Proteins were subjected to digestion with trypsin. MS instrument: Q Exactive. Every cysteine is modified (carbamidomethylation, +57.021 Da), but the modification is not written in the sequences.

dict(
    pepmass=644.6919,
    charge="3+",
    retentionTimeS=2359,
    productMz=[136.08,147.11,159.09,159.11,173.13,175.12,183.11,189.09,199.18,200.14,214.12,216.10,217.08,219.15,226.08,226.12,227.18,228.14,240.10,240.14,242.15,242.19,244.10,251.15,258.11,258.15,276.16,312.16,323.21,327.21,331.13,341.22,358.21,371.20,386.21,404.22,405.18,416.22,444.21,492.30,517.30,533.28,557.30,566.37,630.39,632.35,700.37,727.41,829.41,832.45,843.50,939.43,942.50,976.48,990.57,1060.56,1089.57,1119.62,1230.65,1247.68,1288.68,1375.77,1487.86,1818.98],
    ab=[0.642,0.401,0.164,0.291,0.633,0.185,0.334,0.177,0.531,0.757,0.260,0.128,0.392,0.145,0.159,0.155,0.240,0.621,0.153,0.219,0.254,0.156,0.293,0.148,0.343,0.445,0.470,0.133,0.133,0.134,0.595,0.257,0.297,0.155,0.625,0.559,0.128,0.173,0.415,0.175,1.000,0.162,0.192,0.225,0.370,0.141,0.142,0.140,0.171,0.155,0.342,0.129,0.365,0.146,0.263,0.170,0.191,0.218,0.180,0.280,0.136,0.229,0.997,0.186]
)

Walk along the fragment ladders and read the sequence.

The precursor m/z of 644.6919 at charge 3+ translates to a neutral mass of 1931.054 Da.

y series, reading in from the C-terminus, initial value water plus a proton (19.018):
y1 147.11: +128.09 = K
y2 276.16: +129.05 = E
y3 404.22: +128.06 = Q
y4 517.30: +113.08 = L/I
y5 630.39: +113.09 = L/I
y7 843.50: +213.11 = perhaps G + R, or N + V (order unknown)
y8 990.57: +147.07 = F
y9 1119.62: +129.05 = E
y10 1247.68: +128.06 = Q
y11 1375.77: +128.09 = K
y ion 1818.98: +443.21 = unidentified residues
Subtracting the last y ion from MH+: 113.08 = L/I

Series: b; read from: N-terminus; start: a proton (1.007):
b ion 444.21: +443.20 = unidentified residues
b ion 557.30: +113.09 = L/I
b ion 942.50: +385.20 = unidentified residues
b ion 1089.57: +147.07 = F

From b 444.21, y 1818.98 and the neutral mass: 330.12 = unidentified residues

Sequence with mass gaps: L[330.12 Da]LKQEF[213.11 Da]LLQEK. I and L are not distinguished.

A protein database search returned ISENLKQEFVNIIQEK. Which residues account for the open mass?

SEN accounts for the 330.12 gap (calc. 330.118).
VN accounts for the 213.11 gap (calc. 213.111).
Calculated mass 1931.036 Da; observed 1931.054 Da.

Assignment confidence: 90%
Identified fragments: 147.11 = y1, 173.13 = a2, 183.11 = b2-H2O, 189.09 = int. SE-CO, 199.18 = int. II-CO, 200.14 = int. NL-CO, 214.12 = int. VN, 216.10 = int. EN-CO, 217.08 = int. SE, 226.08 = int. EN-H2O, 227.18 = int. II, 228.14 = int. NL, 240.10 = int. QE-H2O, 242.15 = int. IQ, 242.19 = int. LK, 244.10 = int. EN, 258.11 = int. QE, 258.15 = y2-H2O, 276.16 = y2, 312.16 = b3-H2O, 327.21 = int. VNI, 331.13 = int. SEN, 341.22 = int. NII, 371.20 = int. IQE, 386.21 = y3-H2O, 404.22 = y3, 405.18 = int. QEF, 416.22 = a4, 444.21 = b4, 517.30 = y4, 533.28 = int. KQEF, 557.30 = b5, 630.39 = y5, 727.41 = y6-NH3, 843.50 = y7, 942.50 = b8, 990.57 = y8, 1089.57 = b9, 1119.62 = y9, 1230.65 = y10-NH3, 1247.68 = y10, 1375.77 = y11, 1818.98 = y15